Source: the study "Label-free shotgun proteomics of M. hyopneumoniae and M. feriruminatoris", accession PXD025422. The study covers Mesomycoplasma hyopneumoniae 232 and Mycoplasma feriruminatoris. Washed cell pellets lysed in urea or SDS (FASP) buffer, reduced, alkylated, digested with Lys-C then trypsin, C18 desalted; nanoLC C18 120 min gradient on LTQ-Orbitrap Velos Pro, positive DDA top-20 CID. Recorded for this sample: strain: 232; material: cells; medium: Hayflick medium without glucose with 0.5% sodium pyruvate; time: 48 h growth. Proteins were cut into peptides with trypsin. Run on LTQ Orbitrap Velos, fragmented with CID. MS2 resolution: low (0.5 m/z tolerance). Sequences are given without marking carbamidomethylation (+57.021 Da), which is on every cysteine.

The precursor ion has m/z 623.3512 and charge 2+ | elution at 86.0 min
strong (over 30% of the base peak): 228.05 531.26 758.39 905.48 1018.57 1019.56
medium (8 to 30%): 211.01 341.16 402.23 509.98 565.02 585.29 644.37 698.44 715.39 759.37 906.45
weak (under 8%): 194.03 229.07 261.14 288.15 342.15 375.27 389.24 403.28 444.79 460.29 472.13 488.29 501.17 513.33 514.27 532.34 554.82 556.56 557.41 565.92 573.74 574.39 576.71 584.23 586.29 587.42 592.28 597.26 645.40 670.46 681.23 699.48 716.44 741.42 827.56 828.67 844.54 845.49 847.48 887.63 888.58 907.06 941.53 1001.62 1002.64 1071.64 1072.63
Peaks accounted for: 211.01: b2-NH3, 228.05: b2, 288.15: y2, 341.16: b3, 402.23: y3, 403.28: y3 13C, 460.29: a4, 488.29: b4, 509.98: y8²⁺, 514.27: y4-NH3, 531.26: y4, 532.34: y4 13C, 565.02: y9-H2O²⁺, 585.29: b5-NH3, 586.29: b5-NH3 13C, 644.37: y5, 645.40: y5 13C, 698.44: b6-NH3, 699.48: b6-NH3 13C, 715.39: b6, 716.44: b6 13C, 758.39: y6, 759.37: y6 13C, 844.54: b7, 845.49: b7 13C, 905.48: y7, 906.45: y7 13C, 1001.62: y8-NH3, 1002.64: y8-NH3 13C, 1018.57: y8, 1019.56: y8 13C, 1071.64: b9
Ranking: {"VQIFNLENLR": "confident, 99%"}
Modified residues: none
Theoretical neutral mass: 1244.6877 Da
Share of listed intensity explained: 86%
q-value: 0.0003
Taxon: Mesomycoplasma hyopneumoniae
Stretches of unproven order: V1-Q2